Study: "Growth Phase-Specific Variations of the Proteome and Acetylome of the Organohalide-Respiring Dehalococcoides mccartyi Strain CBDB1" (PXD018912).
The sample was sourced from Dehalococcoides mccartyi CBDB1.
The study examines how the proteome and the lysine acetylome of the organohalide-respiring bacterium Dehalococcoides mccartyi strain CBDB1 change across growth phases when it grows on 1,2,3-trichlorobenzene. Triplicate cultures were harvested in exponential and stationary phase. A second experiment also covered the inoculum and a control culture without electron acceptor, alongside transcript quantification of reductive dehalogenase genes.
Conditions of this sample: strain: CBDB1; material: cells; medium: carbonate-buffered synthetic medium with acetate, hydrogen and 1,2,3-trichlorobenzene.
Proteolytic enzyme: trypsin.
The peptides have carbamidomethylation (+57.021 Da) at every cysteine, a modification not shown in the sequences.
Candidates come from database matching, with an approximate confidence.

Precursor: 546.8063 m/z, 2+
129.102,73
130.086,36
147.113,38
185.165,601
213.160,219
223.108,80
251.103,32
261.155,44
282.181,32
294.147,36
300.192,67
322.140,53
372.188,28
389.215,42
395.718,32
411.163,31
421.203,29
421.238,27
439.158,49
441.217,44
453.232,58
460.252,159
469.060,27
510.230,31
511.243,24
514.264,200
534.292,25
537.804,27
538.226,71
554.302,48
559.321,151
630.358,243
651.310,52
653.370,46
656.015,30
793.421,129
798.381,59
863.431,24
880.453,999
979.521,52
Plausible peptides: {"LVSYAVAQNK": "99%"}
Modifications: none; Precursor error: +0.5 ppm; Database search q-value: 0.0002; From protein: Argininosuccinate lyase (argH, Q3ZYF9); Residues: 390-399; Taxon: Dehalococcoides mccartyi
Peak identities:
147.113  y1
261.155  y2
389.215  y3
460.252  y4
559.321  y5
630.358  y6
793.421  y7
880.453  y8
979.521  y9
213.160  b2
300.192  b3
534.292  b5
129.102  y1-H2O
130.086  y1-NH3
372.188  y3-NH3
863.431  y8-NH3
282.181  b3-H2O
185.165  a2
537.804  precursor-H2O++
223.108  int(SY-CO)
251.103  int(SY)
322.140  int(SYA)